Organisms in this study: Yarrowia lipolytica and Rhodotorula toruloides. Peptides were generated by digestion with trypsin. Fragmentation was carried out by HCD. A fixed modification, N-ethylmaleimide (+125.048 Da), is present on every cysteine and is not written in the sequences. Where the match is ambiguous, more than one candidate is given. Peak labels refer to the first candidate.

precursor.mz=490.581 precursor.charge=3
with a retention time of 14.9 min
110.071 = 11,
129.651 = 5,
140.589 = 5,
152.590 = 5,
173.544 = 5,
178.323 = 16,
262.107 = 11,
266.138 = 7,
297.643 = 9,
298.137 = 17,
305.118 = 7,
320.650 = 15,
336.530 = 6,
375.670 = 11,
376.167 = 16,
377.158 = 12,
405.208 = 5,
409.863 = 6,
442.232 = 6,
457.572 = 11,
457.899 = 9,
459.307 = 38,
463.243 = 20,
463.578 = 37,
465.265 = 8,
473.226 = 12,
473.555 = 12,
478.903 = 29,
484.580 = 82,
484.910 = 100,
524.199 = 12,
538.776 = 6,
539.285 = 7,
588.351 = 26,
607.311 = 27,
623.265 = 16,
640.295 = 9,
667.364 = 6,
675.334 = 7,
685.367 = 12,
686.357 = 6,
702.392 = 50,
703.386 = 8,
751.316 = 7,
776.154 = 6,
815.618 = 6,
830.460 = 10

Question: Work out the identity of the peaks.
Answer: 110.071 is immonium H, 262.107 is b_4-H2O^2, 320.650 is b_5^2, 375.670 is b_6-H2O^2, 376.167 is b_6-NH3^2, 377.158 is b_3-NH3, 405.208 is y_10^3, 459.307 is y_4, 465.265 is y_8^2, 484.580 is parent-H2O^3, 484.910 is parent-NH3^3, 524.199 is b_4-NH3, 538.776 is y_9^2, 588.351 is y_5, 607.311 is y_10^2, 623.265 is b_5-NH3, 640.295 is b_5, 685.367 is y_6-NH3, 702.392 is y_6, 751.316 is b_6-NH3, 830.460 is y_7

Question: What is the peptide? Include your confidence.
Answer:
- QQHM[+15.9949]VQNEGVRK (prob. 0.98)